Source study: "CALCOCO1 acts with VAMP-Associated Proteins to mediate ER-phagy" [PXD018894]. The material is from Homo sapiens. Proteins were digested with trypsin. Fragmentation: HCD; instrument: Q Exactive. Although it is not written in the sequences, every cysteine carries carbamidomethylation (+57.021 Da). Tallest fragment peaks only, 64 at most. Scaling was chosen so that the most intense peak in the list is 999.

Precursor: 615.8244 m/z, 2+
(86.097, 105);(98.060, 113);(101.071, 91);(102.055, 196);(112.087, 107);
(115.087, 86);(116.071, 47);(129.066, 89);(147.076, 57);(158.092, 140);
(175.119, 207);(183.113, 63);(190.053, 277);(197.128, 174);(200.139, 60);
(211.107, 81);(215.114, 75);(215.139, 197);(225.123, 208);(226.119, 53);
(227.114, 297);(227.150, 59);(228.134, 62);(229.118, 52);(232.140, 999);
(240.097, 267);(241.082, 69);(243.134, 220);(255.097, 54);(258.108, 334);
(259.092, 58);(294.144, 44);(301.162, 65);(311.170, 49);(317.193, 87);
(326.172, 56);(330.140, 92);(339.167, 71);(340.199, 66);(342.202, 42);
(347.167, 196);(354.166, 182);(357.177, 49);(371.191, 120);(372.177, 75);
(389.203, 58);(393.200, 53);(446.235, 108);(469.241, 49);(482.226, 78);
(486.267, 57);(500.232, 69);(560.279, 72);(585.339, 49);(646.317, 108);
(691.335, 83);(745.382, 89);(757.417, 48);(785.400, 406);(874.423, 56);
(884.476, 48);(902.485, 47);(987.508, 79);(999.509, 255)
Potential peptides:
1. SRLEVAEVN[Deamidated]GR - 99%
PTMs: deamidation on N9
Monoisotopic mass: 1229.6364 Da
Matched intensity: 53%
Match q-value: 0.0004
Protein match: Calcium-binding and coiled-coil domain-containing protein 1 (CALCOCO1, Q9P1Z2)
Observed mass: 1229.634 Da
Order not shown by the fragments: S1-R2, A6-E7
Labelled peaks:
175.119	y1
232.140	y2
347.167	y3
446.235	y4
646.317	y6
745.382	y7
874.423	y8
987.508	y9
486.267	b4
585.339	b5
884.476	b8
999.509	b9
158.092	y1-NH3
215.114	y2-NH3
330.140	y3-NH3
227.114	b2-NH3
340.199	b3-NH3
469.241	b4-NH3
211.107	internal EV-H2O
215.139	internal LE-CO
225.123	internal LE-H2O
229.118	internal EV
243.134	internal LE
342.202	internal LEV
86.097	Imm-L/I
102.055	Imm-E
112.087	Imm-R-NH3